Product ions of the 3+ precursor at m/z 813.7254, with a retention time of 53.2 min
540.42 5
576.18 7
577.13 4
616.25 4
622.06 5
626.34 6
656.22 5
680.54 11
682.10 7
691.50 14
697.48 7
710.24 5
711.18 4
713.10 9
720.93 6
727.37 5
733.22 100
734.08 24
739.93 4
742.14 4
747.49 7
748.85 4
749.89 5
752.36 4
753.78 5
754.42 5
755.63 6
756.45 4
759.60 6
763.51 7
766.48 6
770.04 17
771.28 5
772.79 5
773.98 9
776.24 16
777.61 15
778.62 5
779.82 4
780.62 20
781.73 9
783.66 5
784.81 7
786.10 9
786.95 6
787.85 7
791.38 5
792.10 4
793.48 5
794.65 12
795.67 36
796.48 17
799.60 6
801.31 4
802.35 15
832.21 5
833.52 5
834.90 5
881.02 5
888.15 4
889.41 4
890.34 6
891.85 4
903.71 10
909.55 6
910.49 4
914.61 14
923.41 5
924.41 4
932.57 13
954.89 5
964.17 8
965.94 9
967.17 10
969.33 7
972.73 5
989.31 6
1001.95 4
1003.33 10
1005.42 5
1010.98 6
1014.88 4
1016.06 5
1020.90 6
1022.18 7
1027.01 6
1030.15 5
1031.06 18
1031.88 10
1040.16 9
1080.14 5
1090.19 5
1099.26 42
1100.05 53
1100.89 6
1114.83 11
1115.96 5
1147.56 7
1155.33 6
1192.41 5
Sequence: IQHELEEAEERADIAESQ[Deamidated]VNK
Confidence: 55%
Runners-up: IQHELEEAEERADIAESQVN[Deamidated]K - 35%
Fragment assignments for the first candidate:
889.41: y8
1031.06: y18++
1099.26: y19++
733.22: b6-NH3 or y19+++
932.57: b16++ or b8-H2O

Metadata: The peptides result from digestion with trypsin. The method of fragmentation was CID. Fragment m/z values are accurate only to about 0.5.